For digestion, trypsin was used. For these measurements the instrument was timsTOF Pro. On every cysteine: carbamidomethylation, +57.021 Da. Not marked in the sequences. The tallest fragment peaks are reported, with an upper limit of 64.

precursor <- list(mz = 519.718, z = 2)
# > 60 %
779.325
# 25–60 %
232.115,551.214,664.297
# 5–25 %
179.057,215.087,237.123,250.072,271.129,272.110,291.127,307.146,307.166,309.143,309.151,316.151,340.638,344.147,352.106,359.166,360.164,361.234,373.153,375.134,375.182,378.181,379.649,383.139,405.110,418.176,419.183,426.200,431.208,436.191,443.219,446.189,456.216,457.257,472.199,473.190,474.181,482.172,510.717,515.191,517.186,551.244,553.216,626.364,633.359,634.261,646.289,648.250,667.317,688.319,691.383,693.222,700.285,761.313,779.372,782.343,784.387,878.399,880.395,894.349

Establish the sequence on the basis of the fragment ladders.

For the precursor at m/z 519.718 in charge state 2+, the neutral mass is 1037.421 Da.

Starting from water plus a proton (19.018), the y series reads from the C-terminus:
y2 307.146: +288.128 = a gap that may be C(+57.02) + K (this step gives no order)
y3 436.191: +129.045 = E
y4 551.214: +115.023 = D
y5 664.297: +113.083 = L/I
y6 779.325: +115.028 = D
y7 878.399: +99.074 = V
From the final y ion to the full peptide (MH+): 160.03 = C(+57.02)

These steps get as far as CVDLDE{288.128}, leaving the gaps open. Leu and Ile weigh the same, so both are written L.

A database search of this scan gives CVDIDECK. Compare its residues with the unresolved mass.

Gap 288.128 -> C[Carbamidomethyl]K (288.126)
The whole peptide comes to 1037.416 Da, against 1037.421 measured.

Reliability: 99%
Assignments: a2 (232.12), y2 (307.15), int. DID (344.15), b3 (375.13), int. DEC (405.11), y3-H2O (418.18), y3 (436.19), int. DIDE (473.19), p-H2O++ (510.72), y4 (551.21), y5-H2O (646.29), y5 (664.30), y6-H2O (761.31), y6 (779.33), y7 (878.40)